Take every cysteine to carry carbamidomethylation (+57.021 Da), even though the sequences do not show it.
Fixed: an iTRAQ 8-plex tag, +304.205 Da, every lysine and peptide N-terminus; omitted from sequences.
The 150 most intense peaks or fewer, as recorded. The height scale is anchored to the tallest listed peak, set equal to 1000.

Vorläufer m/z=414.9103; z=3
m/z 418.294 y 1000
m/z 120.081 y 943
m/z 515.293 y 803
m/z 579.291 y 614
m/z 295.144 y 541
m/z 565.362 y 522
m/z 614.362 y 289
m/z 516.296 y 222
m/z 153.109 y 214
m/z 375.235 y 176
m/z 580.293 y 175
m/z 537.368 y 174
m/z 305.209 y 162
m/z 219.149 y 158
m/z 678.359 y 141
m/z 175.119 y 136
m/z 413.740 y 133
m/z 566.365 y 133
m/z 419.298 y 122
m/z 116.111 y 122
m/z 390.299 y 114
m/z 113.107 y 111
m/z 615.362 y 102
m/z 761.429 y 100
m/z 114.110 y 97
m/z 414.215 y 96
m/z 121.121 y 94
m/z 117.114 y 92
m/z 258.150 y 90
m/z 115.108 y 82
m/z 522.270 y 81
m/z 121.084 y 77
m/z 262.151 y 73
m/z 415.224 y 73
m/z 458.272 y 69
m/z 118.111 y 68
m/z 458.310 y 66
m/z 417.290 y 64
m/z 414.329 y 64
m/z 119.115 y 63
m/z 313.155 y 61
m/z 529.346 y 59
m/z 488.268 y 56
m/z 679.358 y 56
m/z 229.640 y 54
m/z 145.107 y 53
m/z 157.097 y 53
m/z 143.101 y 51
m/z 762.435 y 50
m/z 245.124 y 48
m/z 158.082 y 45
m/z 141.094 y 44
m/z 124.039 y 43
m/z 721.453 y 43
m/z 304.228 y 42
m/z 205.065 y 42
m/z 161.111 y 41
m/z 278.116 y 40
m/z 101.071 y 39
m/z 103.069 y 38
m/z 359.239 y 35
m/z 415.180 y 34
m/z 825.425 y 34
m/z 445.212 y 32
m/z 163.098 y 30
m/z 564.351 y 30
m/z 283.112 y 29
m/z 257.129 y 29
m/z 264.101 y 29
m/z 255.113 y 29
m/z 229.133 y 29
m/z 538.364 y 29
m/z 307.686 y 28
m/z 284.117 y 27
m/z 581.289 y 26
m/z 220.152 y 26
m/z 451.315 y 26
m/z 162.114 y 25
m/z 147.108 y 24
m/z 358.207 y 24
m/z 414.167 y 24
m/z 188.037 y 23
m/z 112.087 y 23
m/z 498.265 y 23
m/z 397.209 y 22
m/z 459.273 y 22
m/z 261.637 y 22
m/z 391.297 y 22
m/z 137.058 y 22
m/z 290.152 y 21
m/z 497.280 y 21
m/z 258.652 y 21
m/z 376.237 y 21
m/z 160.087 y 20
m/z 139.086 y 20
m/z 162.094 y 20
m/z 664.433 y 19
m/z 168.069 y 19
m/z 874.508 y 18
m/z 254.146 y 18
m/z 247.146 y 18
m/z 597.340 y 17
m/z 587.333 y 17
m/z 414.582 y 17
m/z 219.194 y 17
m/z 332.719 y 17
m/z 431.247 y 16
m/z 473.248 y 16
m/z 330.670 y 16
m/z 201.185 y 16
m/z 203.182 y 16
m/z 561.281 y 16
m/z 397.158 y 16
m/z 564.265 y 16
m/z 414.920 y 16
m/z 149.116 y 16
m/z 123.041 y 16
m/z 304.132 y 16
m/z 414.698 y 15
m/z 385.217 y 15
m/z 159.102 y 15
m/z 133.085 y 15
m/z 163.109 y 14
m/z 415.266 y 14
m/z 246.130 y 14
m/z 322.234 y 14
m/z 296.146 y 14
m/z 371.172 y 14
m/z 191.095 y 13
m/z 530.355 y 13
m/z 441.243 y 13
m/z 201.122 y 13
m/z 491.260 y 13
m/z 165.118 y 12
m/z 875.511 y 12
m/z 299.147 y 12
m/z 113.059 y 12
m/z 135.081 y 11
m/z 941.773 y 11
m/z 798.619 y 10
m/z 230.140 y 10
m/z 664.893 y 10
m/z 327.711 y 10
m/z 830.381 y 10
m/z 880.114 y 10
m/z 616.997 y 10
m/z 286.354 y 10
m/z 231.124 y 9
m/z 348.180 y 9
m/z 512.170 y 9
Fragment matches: 418.294 = b1, 515.293 = y5-CH4SO, 579.291 = y5, 565.362 = b2, 614.362 = y6-CH4SO, 516.296 = y5-CH4SO 13C, 375.235 = y3, 580.293 = y5 13C, 537.368 = a2, 219.149 = internal FV-CO, 678.359 = y6, 175.119 = y1, 566.365 = b2 13C, 419.298 = b1 13C, 116.111 = reporter, 390.299 = a1, 113.107 = reporter, 615.362 = y6-CH4SO 13C, 761.429 = y7-CH4SO, 114.110 = reporter, 121.121 = reporter, 117.114 = reporter, 258.150 = y5-CH4SO 2+, 115.108 = reporter, 522.270 = y4, 262.151 = y2, 458.272 = y4-CH4SO, 118.111 = reporter, 119.115 = reporter, 679.358 = y6 13C, 229.640 = y4-CH4SO 2+, 157.097 = internal VG, 762.435 = y7-CH4SO 13C, 245.124 = y2-NH3, 721.453 = b4, 205.065 = internal GM(ox), 825.425 = y7, 220.152 = internal FV-CO 13C, 358.207 = y3-NH3, 112.087 = imm. R-NH3, 459.273 = y4-CH4SO 13C, 261.637 = y4 2+, 290.152 = y5 2+, 258.652 = y5-CH4SO 2+ 13C, 376.237 = y3 13C, 664.433 = b3, 247.146 = internal FV, 561.281 = y5-H2O, 304.132 = internal VGM(ox), 246.130 = y2-NH3 13C, 201.122 = internal LS, 230.140 = y4-CH4SO 2+ 13C
Best candidate: LFVGM(ox)LSR
Match probability: 99%
Calculated mass: 1241.7109 Da
Mass error: -1.5 ppm
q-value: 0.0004
Source protein: RRM domain-containing protein (PHATRDRAFT_42828, B7FPP7)
Protein positions: 211-218
Species: Phaeodactylum tricornutum

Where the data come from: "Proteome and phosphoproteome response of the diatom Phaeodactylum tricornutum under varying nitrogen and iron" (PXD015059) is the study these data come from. The analysed material came from Phaeodactylum tricornutum. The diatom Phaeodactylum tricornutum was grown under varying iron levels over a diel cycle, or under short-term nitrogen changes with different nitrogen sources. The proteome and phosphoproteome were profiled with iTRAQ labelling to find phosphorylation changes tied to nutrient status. The peptides result from digestion with trypsin. The measurements were made on LTQ Orbitrap Velos.